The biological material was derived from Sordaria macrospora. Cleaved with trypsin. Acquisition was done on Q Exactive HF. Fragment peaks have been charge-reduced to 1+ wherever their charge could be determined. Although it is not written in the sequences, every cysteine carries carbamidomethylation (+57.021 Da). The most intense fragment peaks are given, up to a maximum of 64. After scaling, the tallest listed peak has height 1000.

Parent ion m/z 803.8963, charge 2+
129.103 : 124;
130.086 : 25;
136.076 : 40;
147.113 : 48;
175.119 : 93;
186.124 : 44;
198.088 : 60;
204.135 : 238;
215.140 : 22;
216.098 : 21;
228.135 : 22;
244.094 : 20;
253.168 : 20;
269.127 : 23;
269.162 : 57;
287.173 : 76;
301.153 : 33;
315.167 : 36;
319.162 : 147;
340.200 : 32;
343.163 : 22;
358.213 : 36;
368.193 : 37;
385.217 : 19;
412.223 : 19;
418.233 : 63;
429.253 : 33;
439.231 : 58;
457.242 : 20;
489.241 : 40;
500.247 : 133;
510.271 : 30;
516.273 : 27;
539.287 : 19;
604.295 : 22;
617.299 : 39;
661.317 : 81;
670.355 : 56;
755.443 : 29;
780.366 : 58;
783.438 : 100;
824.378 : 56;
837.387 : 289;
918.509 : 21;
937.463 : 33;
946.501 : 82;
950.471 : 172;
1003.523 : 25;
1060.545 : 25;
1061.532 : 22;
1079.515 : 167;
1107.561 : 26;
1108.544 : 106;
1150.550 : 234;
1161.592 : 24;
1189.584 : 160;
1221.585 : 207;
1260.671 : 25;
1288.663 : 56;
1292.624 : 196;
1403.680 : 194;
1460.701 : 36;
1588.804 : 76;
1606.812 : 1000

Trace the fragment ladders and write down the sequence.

Precursor (2+) at m/z 803.8963: neutral mass 1605.778 Da.

In the y series, reading runs from the C-terminus and begins at water plus a proton (19.018):
y1 147.113: +128.095 = K
y2 204.135: +57.022 = G
y3 319.162: +115.027 = D
y4 418.233: +99.071 = V
y? 604.295: +186.062 = tentatively W, or A + D, or E + G, order unknown
y? 661.317: +57.022 = G
y? 824.378: +163.061 = Y
y? 937.463: +113.085 = L/I
y? 1107.561: +170.098 = tentatively A + V, or G + L/I, order unknown
Spacing between the final y ion and MH+: 499.22 = an unresolved gap

The b ladder begins at 1.007 (a proton) and is read from the N-terminus:
b? 385.217: +384.210 = an unresolved gap
b? 500.247: +115.030 = D
b? 670.355: +170.108 = tentatively A + V, or G + L/I, order unknown
b? 783.438: +113.083 = L/I
b? 946.501: +163.063 = Y
b? 1003.523: +57.022 = G
b? 1060.545: +57.022 = G
b? 1189.584: +129.039 = E
b? 1288.663: +99.079 = V
b? 1403.680: +115.017 = D
b? 1460.701: +57.021 = G
MH+ - H2O - last b ion: 128.07 = K

From these steps alone: [gap 384.210]D[gap 170.108]LYGGEVDGK. L is written for L/I.

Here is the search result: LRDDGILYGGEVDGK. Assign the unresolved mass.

384.210: LRD, 384.212 by calculation
170.108: GI, 170.106 by calculation
Peptide mass: 1605.800 Da (calculated).

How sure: 90%
Interpreted peaks: parent at 1606.812, y2 at 204.135, b13 at 1403.680, b11 at 1189.584, y3 at 319.162, b4 at 500.247, y1-H2O at 129.103, b7 at 783.438, b8 at 946.501, y7 at 661.317, y4 at 418.233, y8 at 824.378, b12 at 1288.663, b6 at 670.355, y1 at 147.113, y2-H2O at 186.124, imm. Y at 136.076, b3-NH3 at 368.193, b14 at 1460.701, y3-H2O at 301.153, y9 at 937.463, a7 at 755.443, y11 at 1107.561, b9 at 1003.523, y1-NH3 at 130.086, b10 at 1060.545, a11 at 1161.592, GGEV internal at 343.163, y6 at 604.295, a8 at 918.509, b2-NH3 at 253.168, GGE internal at 244.094, b3 at 385.217